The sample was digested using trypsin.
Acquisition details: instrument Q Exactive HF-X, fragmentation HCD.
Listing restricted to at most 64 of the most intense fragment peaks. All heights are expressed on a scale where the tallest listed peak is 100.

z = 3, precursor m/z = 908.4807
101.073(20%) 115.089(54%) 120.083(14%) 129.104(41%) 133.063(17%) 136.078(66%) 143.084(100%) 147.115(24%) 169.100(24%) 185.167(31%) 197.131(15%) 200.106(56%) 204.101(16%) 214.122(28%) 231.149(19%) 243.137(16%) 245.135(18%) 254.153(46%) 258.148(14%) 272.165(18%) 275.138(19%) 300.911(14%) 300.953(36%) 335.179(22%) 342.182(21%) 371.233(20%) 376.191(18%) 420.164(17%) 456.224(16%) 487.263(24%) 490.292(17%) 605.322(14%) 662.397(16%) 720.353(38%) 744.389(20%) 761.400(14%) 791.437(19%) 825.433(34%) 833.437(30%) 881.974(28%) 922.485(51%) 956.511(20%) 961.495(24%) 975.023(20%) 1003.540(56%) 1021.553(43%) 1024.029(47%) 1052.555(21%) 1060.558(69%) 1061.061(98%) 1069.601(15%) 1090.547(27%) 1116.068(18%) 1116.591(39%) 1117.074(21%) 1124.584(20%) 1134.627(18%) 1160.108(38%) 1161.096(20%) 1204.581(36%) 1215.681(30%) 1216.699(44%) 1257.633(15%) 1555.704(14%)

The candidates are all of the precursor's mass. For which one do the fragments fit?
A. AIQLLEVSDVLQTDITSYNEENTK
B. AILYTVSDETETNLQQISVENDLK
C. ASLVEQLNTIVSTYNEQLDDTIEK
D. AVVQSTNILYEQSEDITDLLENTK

ASLVEQLNTIVSTYNEQLDDTIEK (C). A count of matched b and y ions gives 1 for A, 2 for B, 12 for C and 1 for D.

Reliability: 0.90
Matched peaks: 136.078 is immonium Y | 254.153 is b(3)-H2O | 129.104 is y(1)-H2O | 720.353 is y(6) | 1204.581 is y(10) | 833.437 is y(7) | 1090.547 is y(9) | 961.495 is y(8) | 147.115 is y(1) | 371.233 is b(4) | 956.511 is b(9) | 101.073 is immonium Q | 272.165 is b(3) | 490.292 is y(4) | 1069.601 is b(10) | 605.322 is y(5) | 258.148 is y(2)-H2O